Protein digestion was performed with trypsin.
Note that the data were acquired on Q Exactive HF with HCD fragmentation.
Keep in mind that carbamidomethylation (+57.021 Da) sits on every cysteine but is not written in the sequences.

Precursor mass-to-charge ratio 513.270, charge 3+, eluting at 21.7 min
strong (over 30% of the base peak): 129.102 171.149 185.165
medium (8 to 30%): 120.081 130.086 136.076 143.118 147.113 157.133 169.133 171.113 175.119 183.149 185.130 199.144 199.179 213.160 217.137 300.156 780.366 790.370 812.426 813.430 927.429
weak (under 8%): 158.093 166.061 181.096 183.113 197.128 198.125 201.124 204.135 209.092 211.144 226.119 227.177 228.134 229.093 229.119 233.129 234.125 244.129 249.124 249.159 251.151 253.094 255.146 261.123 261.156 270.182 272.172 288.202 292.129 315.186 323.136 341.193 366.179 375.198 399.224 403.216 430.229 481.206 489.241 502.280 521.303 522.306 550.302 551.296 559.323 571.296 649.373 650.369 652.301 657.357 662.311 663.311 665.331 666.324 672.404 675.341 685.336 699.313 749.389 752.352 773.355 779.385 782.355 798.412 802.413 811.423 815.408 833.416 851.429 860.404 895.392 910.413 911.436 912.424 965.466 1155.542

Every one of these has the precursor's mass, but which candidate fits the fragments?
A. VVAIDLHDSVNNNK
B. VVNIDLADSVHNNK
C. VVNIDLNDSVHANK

Answer: A

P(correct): 99%
Identified fragments: 129.102 = y1-H2O | 130.086 = y1-NH3 | 147.113 = y1 | 171.149 = a2 | 199.144 = b2 | 244.129 = y2-NH3 | 261.156 = y2 | 270.182 = b3 | 300.156 = internal-AID | 366.179 = internal-DLH | 375.198 = y3 | 399.224 = internal-VAID | 481.206 = internal-DLHD | 489.241 = y4 | 675.341 = y6 | 790.370 = y7 | 927.429 = y8 | 1155.542 = y10